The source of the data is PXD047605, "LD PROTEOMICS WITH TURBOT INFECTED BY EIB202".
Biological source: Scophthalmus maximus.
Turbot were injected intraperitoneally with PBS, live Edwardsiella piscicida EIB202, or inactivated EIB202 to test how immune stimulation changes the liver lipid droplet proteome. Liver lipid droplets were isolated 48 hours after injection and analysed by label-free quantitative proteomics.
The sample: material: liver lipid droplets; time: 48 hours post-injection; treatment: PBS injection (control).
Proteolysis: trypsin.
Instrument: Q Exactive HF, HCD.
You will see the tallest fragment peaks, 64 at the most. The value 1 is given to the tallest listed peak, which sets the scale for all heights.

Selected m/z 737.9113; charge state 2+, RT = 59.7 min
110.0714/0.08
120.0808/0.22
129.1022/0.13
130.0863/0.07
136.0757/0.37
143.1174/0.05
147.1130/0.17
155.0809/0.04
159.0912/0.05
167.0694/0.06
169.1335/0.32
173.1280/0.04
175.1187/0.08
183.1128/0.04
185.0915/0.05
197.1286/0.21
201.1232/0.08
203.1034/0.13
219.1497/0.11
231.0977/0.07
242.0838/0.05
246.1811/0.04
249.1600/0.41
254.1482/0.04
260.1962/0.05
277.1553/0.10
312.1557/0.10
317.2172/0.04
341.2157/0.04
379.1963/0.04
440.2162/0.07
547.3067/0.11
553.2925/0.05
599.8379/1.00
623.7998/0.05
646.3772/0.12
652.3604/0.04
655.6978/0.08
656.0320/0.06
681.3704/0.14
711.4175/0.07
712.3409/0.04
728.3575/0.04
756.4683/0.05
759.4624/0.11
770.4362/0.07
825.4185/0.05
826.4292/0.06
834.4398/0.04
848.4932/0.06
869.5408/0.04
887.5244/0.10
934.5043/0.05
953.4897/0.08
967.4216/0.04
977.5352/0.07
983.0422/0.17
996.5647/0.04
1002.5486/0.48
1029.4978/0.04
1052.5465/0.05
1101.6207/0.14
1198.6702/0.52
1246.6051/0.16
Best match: IYPVDQLVTEAVK, 99%
Formula: C68H111N15O21
Calculated mass: 1473.8079 Da
Error: +0.1 ppm
Matched intensity: 68%
Backbone bonds with an ion: 11 of 12
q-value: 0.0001
Identified fragments: 599.8379 -> y11++, 1198.6702 -> y11+, 1002.5486 -> y9+, 249.1600 -> a2+, 136.0757 -> imm. Y, 169.1335 -> int. PV-CO, 197.1286 -> int. PV, 147.1130 -> y1+, 1101.6207 -> y10+, 681.3704 -> y12++, 129.1022 -> y1-H2O+, 203.1034 -> int. TE-CO, 646.3772 -> y6+, 547.3067 -> y5+, 759.4624 -> y7+, 277.1553 -> b2+, 312.1557 -> int. PVD, 887.5244 -> y8+, 201.1232 -> int. VT, 440.2162 -> int. PVDQ, 130.0863 -> y1-NH3+, 231.0977 -> int. TE, 246.1811 -> y2+, 173.1280 -> int. VT-CO, 317.2172 -> y3+, 183.1128 -> int. VT-H2O